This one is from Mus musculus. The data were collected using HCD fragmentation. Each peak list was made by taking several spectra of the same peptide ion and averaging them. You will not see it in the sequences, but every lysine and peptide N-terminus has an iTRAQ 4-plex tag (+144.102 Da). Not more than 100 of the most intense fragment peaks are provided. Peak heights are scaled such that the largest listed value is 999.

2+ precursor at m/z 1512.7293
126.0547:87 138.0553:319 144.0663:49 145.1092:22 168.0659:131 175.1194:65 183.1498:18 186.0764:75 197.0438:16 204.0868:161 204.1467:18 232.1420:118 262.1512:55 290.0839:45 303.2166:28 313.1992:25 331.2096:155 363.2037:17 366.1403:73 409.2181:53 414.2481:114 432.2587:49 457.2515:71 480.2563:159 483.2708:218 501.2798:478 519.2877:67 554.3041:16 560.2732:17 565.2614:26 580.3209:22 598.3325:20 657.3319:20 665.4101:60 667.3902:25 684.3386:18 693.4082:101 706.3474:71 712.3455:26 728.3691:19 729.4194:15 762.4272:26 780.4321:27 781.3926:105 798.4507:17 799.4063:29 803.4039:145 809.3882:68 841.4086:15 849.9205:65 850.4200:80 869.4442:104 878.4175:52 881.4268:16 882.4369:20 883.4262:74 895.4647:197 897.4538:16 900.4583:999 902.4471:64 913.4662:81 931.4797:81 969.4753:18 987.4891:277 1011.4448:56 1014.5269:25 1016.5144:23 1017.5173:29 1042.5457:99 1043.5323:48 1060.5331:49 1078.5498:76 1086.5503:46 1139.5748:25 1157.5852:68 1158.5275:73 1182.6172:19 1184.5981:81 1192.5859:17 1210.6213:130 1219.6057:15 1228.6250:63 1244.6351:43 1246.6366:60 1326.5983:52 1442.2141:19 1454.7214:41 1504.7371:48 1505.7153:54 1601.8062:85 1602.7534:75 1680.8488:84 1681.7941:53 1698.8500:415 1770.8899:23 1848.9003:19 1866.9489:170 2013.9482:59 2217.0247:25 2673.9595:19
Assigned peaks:
y8: 900.4583
b4-H2O: 501.2798
y16: 1698.8500
y9: 987.4891
y18: 1866.9489
y4: 480.2563
b2: 331.2096
y7: 803.4039
b1: 232.1420
b3-H2O: 414.2481
y15: 1601.8062
y16-H2O: 1680.8488
b8-H3PO4: 913.4662
y16++ M+1: 850.4200
y8-NH3: 883.4262
b9: 1158.5275
y6: 706.3474
y11: 1157.5852
b4: 519.2877
y16++: 849.9205
y1: 175.1194
b11-H3PO4: 1228.6250
b8: 1011.4448
y2: 262.1512
y14 M+1: 1505.7153
y3: 409.2181
y16-NH3: 1681.7941
b7-H2O: 878.4175
b11: 1326.5983
b9-H3PO4: 1060.5331
b3: 432.2587
y14: 1504.7371
y10: 1086.5503
y12: 1244.6351
a2: 303.2166
b2-H2O: 313.1992
y11-H2O: 1139.5748
whole tag: 145.1092
b5-H2O: 598.3325
y8-H2O: 882.4369
y18-H2O: 1848.9003
a1: 204.1467
y9-H2O: 969.4753
b7-H3PO4: 798.4507
PAPP internal: 363.2037
y16-NH3++: 841.4086
b6: 729.4194
Proposed peptide: SVTSPIS(+79.97)DFPAPPPYSAVSPPPEAFSR (fair); alternatively SVTS(+79.97)PISDFPAPPPYSAVSPPPEAFSR (speculative)
The doubt is over which residue is modified.
Protein: Synaptopodin-2 (Synpo2, Q91YE8) | Residues: 600-626